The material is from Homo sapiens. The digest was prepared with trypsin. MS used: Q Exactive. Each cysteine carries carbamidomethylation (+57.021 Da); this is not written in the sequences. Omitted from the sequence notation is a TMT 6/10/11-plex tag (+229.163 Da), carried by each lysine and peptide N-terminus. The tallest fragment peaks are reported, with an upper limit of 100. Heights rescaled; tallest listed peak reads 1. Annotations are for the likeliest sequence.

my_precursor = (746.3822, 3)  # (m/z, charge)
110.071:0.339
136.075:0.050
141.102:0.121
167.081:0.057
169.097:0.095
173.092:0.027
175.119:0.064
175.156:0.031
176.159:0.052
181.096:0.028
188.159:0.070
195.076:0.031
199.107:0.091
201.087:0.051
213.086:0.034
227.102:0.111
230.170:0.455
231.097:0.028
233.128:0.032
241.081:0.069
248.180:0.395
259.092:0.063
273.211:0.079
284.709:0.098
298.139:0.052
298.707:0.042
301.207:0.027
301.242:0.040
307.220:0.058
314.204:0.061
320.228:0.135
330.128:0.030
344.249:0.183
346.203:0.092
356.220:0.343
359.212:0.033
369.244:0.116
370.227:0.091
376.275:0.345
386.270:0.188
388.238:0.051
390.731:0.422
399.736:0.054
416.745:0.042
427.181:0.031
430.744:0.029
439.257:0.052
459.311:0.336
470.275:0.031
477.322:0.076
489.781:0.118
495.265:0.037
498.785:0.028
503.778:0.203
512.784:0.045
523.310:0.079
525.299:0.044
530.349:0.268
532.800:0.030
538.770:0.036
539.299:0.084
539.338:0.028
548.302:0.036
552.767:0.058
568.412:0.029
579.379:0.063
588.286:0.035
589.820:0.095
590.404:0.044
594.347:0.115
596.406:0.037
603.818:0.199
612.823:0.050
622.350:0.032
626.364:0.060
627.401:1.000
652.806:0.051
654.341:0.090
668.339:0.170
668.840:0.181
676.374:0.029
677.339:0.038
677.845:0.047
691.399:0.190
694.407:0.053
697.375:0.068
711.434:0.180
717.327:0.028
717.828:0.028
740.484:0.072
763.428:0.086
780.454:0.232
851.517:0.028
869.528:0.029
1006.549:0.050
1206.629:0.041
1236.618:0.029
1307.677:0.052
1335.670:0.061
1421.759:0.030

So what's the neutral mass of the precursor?
Applying (m/z − 1.00728) × 3 yields 2236.125 Da.

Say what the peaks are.
y1 +K (376.275) | y2 +M[+15.9949] (523.310) | y3 +A (594.347) | y4 +P (691.399) | y4^2 (346.203) | b1 +R (386.270) | b3 +PL (596.406) | b3^2 (298.707) | b4 +D (711.434) | b4^2 (356.220) | b7^2 +S[+79.9663]PE (552.767) | b8^2 +A (588.286) | b9^2 +E (652.806) | b10^2 +E (717.327) | y2-CH4SO (459.311) | y3-CH4SO (530.349) | y4-CH4SO (627.401) | y4-CH4SO^2 (314.204) | y5-CH4SO (740.484) | y6-CH4SO (869.528) | b3-NH3 (579.379) | b4-NH3 (694.407) | b5-H3PO4 (780.454) | b5-H3PO4^2 (390.731) | b6-H3PO4^2 (439.257) | b7-H3PO4 (1006.549) | b7-H3PO4^2 (503.778) | b8-H3PO4^2 (539.299) | b9-H3PO4 (1206.629) | b9-H3PO4^2 (603.818) | b10-H3PO4 (1335.670) | b10-H3PO4^2 (668.339) | a3 (568.412) | int PEA (298.139) | int EAE (330.128) | int PEAE (427.181) | cleaved tag (230.170) | b10-H3PO4^2 M+1 (668.840) | b10^2 M+1 (717.828)

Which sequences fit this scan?
#1 RPLDS[+79.9663]PEAEELPAM[+15.9949]K, 0.99

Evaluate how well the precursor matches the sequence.
Calculated m/z 746.3812 implies an error of +1.4 ppm.